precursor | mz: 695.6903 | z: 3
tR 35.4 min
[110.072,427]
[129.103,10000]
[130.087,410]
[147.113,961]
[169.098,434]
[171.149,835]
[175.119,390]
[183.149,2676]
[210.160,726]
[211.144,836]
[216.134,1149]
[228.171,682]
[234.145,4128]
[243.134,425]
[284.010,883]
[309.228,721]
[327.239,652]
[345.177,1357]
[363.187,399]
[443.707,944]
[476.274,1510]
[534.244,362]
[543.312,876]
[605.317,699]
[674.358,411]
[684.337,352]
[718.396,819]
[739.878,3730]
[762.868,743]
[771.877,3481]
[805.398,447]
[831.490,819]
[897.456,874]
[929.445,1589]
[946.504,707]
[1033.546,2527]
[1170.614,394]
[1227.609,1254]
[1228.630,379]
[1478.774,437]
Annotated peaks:
147.11 → y1+ +K
234.15 → y2+ +S
363.19 → y3+ +E
476.27 → y4+ +L
605.32 → y5+ +E
718.40 → y6+ +L
831.49 → y7+ +L
946.50 → y8+ +D
1033.55 → y9+ +S
1170.61 → y10+ +H
1227.61 → y11+ +G
771.88 → y14++ +PAM(+15.99)
929.45 → y17++ +VSE
228.17 → b2+ +KV
327.24 → b3+ +V
543.31 → b5+ +SE
684.34 → b13++
805.40 → b15++ +LE
129.10 → y1-H2O+
130.09 → y1-NH3+
216.13 → y2-H2O+
345.18 → y3-H2O+
739.88 → y14-CH4SO++
762.87 → y14-H2O++
210.16 → b2-H2O+
211.14 → b2-NH3+
309.23 → b3-H2O+
897.46 → b9-H2O+
674.36 → precursor-CH4SO+++
169.10 → int(PA)
243.13 → int(LE)
110.07 → Imm-H
Top hit: KVVSEPAM(+15.99)GHSDLLELESK - very high, 99%
Mods: oxidation on M8
Calculated monoisotopic mass: 2084.0460 Da
Share of listed intensity explained: 87%
Bonds covered: 14 of 18
Protein: Intraflagellar transport protein 81 homolog (IFT81, Q8WYA0)
Location: 297-315
Species: Homo sapiens
Neutral mass: 2084.049 Da
Residues the ladder does not order: K1-V2, S4-E5, P6-M8

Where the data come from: The sample derives from Homo sapiens. The data were collected using HCD fragmentation.